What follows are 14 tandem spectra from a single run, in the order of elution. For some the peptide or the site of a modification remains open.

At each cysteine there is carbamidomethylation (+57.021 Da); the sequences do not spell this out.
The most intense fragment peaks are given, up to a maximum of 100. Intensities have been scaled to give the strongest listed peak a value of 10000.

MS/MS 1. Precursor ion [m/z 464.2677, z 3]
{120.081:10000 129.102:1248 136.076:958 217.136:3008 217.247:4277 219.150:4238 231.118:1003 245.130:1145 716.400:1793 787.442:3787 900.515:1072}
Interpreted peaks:
ion	m/z
F immonium	120.081
int(ML-CO)	217.136
a2	219.150
int(VM)	231.118
int(ML)	245.130
y6	716.400
y7	787.442
y8	900.515
ID: FVMLLAGKENIR
Confidence in the match: highly likely, 90%
Competing matches: n/a
Modifications: none
Calculated mass: 1389.7802 Da
Error: +0.7 ppm
Matched intensity: 80%
Bonds covered: 3 of 11
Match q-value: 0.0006

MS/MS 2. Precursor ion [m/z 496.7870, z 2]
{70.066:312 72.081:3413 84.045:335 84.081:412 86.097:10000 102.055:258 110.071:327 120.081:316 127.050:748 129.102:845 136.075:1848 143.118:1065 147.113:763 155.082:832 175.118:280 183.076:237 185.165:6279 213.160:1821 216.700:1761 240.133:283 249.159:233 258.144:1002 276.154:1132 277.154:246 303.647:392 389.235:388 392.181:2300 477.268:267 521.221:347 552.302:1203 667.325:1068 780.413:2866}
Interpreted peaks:
ion	m/z
V immonium	72.081
E-H2O immonium	84.045
K-NH3 immonium	84.081
L/I immonium	86.097
E immonium	102.055
y1-H2O	129.102
Y immonium	136.075
y1	147.113
a2	185.165
b2	213.160
int(YI-CO)	249.159
y2-H2O	258.144
y2	276.154
int(YI)	277.154
y3	389.235
int(LDY)	392.181
int(DYIE)	521.221
y4	552.302
y5	667.325
y6	780.413
ID: LVLDYIEK
Confidence in the match: almost certain, 99%
Competing matches: n/a
Modifications: none
Calculated mass: 991.5590 Da
Error: +0.5 ppm
Matched intensity: 84%
Bonds covered: 6 of 7
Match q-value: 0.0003

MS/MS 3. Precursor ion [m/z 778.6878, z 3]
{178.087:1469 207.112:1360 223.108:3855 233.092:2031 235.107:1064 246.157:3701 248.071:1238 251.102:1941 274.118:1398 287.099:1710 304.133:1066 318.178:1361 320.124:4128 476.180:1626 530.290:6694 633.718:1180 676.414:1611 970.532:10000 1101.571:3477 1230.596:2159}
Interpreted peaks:
ion	m/z
int(SF-CO)	207.112
a2	223.108
b2-H2O	233.092
int(SF)	235.107
int(SC)	248.071
b2	251.102
int(SW)	274.118
b3-H2O	320.124
int(SCVE)	476.180
y5	530.290
y9	970.532
y10	1101.571
y11	1230.596
ID: YSSFSWSCVEMPSQKPNTAK
Confidence in the match: highly likely, 90%
Competing matches: n/a
Modifications: only the fixed ones
Calculated mass: 2333.0457 Da
Error: -1.7 ppm
Matched intensity: 77%
Bonds covered: 5 of 19
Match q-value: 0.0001

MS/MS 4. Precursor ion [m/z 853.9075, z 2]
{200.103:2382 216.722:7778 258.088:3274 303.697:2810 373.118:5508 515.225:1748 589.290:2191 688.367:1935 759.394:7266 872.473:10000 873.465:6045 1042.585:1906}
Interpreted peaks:
ion	m/z
int(PC)	258.088
int(PCD)	373.118
y6	589.290
y7	688.367
y8	759.394
y9	872.473
y11	1042.585
ID: EYPCDGLIAVNDAAAK
Confidence in the match: highly likely, 90%
Competing matches: n/a
Modifications: only the fixed ones
Calculated mass: 1705.7981 Da
Error: +1.4 ppm
Matched intensity: 61%
Bonds covered: 5 of 15
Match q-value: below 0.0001

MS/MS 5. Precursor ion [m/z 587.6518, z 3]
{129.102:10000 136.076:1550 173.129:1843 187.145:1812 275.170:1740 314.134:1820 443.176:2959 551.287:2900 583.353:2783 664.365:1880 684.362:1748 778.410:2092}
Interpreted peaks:
ion	m/z
y1-H2O	129.102
y2	275.170
int(PTD)	314.134
int(PTDE)	443.176
y4	551.287
y5	664.365
b6	684.362
y6	778.410
ID: LKPTDEVTVNLFEQK
Confidence in the match: highly likely, 90%
Competing matches: n/a
Modifications: none
Calculated mass: 1759.9356 Da
Error: -1.2 ppm
Matched intensity: 76%
Bonds covered: 5 of 14
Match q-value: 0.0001

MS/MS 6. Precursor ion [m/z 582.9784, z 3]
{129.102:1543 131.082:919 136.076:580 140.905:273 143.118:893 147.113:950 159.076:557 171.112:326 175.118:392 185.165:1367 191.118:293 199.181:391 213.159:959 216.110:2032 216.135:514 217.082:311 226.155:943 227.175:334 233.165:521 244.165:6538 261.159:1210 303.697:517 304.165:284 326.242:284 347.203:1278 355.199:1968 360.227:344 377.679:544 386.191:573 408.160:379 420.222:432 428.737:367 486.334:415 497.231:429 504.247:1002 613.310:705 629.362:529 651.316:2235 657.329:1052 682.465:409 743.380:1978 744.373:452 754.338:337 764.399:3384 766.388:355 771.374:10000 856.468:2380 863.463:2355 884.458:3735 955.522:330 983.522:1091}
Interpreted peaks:
ion	m/z
y1-H2O	129.102
a2	131.082
y1	147.113
b2	159.076
int(IV-CO)	185.165
int(IV)	213.159
y2-H2O	226.155
int(IF-CO)	233.165
y2	244.165
int(IF)	261.159
int(IVI)	326.242
y3-H2O	355.199
int(VIF)	360.227
b7-NH3++	377.679
b7++	386.191
int(FME)	408.160
y4	504.247
y5	651.316
b6	657.329
b13-H2O++	743.380
y6	764.399
b7	771.374
a8	856.468
y7	863.463
b8	884.458
b9	983.522
ID: SAIRDNNIVIFMEPK
Confidence in the match: almost certain, 99%
Competing matches: n/a
Modifications: none
Calculated mass: 1745.9134 Da
Error: -0.0 ppm
Matched intensity: 79%
Bonds covered: 9 of 14
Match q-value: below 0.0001

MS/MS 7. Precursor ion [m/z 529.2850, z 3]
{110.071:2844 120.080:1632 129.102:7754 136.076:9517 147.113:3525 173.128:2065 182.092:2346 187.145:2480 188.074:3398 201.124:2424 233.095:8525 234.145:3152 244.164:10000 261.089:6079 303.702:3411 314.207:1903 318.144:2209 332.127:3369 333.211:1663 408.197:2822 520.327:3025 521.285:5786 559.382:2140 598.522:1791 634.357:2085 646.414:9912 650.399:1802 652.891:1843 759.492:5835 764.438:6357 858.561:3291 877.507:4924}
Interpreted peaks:
ion	m/z
H immonium	110.071
y1-H2O	129.102
Y immonium	136.076
y1	147.113
a2	233.095
y2	244.164
b2	261.089
b3	332.127
int(NGVH)	408.197
y6	650.399
y7	764.438
ID: MEAYTLINGVHIPK
Confidence in the match: highly likely, 90%
Competing matches: n/a
Modifications: none
Calculated mass: 1584.8334 Da
Error: -0.1 ppm
Matched intensity: 48%
Bonds covered: 6 of 13
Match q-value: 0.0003
Probable second peptide in the scan: QAVLSLLVSK, charge 2, m/z 529.33; its peaks: y2 234.145, y3 333.211, y5 559.382, y6 646.414, y7 759.492, y8 858.561

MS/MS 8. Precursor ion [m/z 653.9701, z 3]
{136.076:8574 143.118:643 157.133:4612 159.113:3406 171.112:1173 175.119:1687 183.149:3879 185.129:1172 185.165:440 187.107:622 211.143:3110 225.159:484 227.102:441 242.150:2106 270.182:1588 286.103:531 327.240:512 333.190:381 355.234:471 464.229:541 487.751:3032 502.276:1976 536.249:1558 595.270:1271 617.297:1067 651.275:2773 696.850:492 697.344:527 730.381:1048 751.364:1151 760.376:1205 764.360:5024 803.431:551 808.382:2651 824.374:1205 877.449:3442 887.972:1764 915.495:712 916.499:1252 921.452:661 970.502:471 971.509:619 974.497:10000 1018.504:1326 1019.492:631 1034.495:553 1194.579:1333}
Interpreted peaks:
ion	m/z
a2	159.113
y1	175.119
b2	187.107
y3	333.190
y4	464.229
y5	595.270
y7	751.364
y8	808.382
y9	921.452
y10	1018.504
ID: SVDTSM(+15.99)GFTPLGGVMMGTR
Confidence in the match: almost certain, 99%
Competing matches: n/a
Modifications: oxidation on M6
Calculated mass: 1958.8900 Da
Error: -0.8 ppm
Matched intensity: 16%
Bonds covered: 9 of 18
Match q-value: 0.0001

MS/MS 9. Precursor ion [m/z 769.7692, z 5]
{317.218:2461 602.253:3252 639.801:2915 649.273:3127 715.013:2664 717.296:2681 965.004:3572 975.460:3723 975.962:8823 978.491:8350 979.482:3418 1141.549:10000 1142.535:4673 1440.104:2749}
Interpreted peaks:
ion	m/z
y3	317.218
b5	602.253
y11++	639.801
b6	717.296
y18++	975.460
y9	978.491
y10	1141.549
ID: DGKWDDGKLTEDATLHISESSPALHYGQEAFEGLK
Confidence in the match: about even, 60%
Competing matches: n/a

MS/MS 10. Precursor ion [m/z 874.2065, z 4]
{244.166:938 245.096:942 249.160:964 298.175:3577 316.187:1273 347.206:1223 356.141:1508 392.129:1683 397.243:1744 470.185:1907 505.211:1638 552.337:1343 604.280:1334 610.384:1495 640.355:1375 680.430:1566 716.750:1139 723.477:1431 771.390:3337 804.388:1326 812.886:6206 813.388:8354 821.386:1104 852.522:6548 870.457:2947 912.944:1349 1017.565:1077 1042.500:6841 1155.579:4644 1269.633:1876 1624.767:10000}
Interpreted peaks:
ion	m/z
int(PM(+15.99))	245.096
b5++	249.160
int(TVP)	298.175
int(TIT)	316.187
y3	347.206
int(PEE)	356.141
int(PM(+15.99)M(+15.99))	392.129
int(PEEN)	470.185
int(PM(+15.99)M(+15.99)L)	505.211
int(PVILE)	552.337
int(PM(+15.99)M(+15.99)LV)	604.280
b6	610.384
y6	640.355
b7	723.477
y7	771.390
y15-NH3++	804.388
y15++	812.886
y15++ M+1	813.388
b8	852.522
y8	870.457
y17++	912.944
y10	1042.500
y11	1155.579
y12	1269.633
y15	1624.767
ID: TAKPVILEPM(+15.99)M(+15.99)LVTITVPEENLGDVMGHVTAR
Confidence in the match: highly likely, 90%
Competing matches: n/a
Modifications: oxidation on M10 and oxidation on M11
Calculated mass: 3492.8030 Da
Error: -1.8 ppm
Matched intensity: 91%
Bonds covered: 13 of 31
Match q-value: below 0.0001

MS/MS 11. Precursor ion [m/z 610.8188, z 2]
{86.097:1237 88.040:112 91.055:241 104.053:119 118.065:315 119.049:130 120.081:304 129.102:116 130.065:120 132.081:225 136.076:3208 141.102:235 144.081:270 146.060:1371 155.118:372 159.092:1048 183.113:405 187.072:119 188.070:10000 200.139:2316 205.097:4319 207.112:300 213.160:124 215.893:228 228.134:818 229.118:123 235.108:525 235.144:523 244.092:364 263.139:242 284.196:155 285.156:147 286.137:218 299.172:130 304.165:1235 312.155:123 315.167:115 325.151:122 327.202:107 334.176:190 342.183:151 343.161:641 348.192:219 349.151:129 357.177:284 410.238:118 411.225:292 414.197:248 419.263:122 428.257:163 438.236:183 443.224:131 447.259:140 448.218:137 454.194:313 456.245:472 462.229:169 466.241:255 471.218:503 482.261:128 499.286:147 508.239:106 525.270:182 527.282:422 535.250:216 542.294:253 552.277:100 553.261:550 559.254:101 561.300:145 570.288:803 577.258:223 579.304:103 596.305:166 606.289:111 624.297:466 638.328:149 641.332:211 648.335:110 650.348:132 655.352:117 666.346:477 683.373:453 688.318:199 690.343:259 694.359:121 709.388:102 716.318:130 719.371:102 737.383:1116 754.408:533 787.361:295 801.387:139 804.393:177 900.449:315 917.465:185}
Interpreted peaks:
ion	m/z
L/I immonium	86.097
Y immonium	136.076
W immonium	159.092
int(GE)	187.072
a2	200.139
y1	205.097
int(AY-CO)	207.112
int(VI)	213.160
b2	228.134
int(EV)	229.118
int(AY)	235.108
int(YV-CO)	235.144
int(GGE)	244.092
int(YV)	263.139
int(VIA)	284.196
b3	285.156
int(GEV)	286.137
y2	304.165
b4-NH3	325.151
int(AYV)	334.176
int(GGEV)	343.161
int(IAY)	348.192
int(IGGE)	357.177
a5	443.224
int(VIAY)	447.259
b5-NH3	454.194
b5	471.218
a6	542.294
b6-H2O	552.277
b6-NH3	553.261
b6	570.288
b7-NH3	666.346
b7	683.373
b8-NH3	737.383
b8	754.408
b9-NH3	900.449
b9	917.465
ID: NIGGEVIAYVW
Confidence in the match: almost certain, 99%
Competing matches: n/a
Modifications: none
Calculated mass: 1219.6237 Da
Error: -0.6 ppm
Matched intensity: 52%
Bonds covered: 8 of 10
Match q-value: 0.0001

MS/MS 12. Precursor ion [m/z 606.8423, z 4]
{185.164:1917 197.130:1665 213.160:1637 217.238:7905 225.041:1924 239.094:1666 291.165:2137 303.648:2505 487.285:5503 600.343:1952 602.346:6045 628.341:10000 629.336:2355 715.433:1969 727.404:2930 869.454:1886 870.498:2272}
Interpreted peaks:
ion	m/z
y3	291.165
y5	487.285
a6	600.343
b6	628.341
b7	727.404
y9	870.498
ID: RGIETAVATAVDELKAIAQPVSGK
Confidence in the match: about even, 60%
Competing matches: n/a

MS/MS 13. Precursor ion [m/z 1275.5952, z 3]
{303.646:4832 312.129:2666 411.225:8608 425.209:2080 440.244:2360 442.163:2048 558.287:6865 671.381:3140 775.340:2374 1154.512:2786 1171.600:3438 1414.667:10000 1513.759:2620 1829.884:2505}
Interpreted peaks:
ion	m/z
b4-H2O	312.129
y3	411.225
b5-H2O	425.209
y4	558.287
y5	671.381
b11	1154.512
y10	1171.600
y12	1414.667
y13	1513.759
y17	1829.884
ID: NAGSIFGYNETPLTQEWSGSATVNEDGSLQLFYTK
Confidence in the match: about even, 60%
Competing matches: n/a

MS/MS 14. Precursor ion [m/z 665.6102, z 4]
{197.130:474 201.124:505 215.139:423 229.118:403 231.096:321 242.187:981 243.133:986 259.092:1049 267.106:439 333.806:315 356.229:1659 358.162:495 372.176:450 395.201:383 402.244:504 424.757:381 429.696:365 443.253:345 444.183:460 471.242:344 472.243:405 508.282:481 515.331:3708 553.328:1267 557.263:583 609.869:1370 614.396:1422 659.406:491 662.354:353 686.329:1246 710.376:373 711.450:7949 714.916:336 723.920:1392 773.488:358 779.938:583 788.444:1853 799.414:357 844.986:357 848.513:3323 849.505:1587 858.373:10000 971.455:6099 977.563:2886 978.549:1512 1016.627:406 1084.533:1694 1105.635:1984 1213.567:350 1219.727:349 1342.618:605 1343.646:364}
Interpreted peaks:
ion	m/z
int(PV)	197.130
int(DI-CO)	201.124
int(LE-CO)	215.139
int(DI)	229.118
int(EE-CO)	231.096
int(IK)	242.187
int(LE)	243.133
int(EE)	259.092
int(EH)	267.106
y6++	356.229
int(EEV)	358.162
b6++	372.176
int(KEH)	395.201
y3	402.244
y7++	424.757
b7++	429.696
b4	444.183
int(DILE)	471.242
y4	515.331
y9++	553.328
b5	557.263
y10++	609.869
y5	614.396
y11++	659.406
y6	711.450
y12-H2O++	714.916
y12++	723.920
y13-NH3++	779.938
y13++	788.444
y14++	844.986
y7	848.513
b7	858.373
b8	971.455
y8	977.563
b9	1084.533
y9	1105.635
b10	1213.567
b11	1342.618
ID: GDDRIWDILEEVIKEHPVLLNR
Confidence in the match: almost certain, 99%
Competing matches: n/a
Modifications: none
Calculated mass: 2658.4129 Da
Error: -0.5 ppm
Matched intensity: 87%
Bonds covered: 16 of 21
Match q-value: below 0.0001

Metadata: Species sampled: Streptococcus mutans serotype C. Conditions of this sample: material: cytoplasmic membrane; medium: Terleckyj defined medium; genotype: sfp deletion. Proteolytic enzyme: trypsin. The peptides were measured on Q Exactive HF.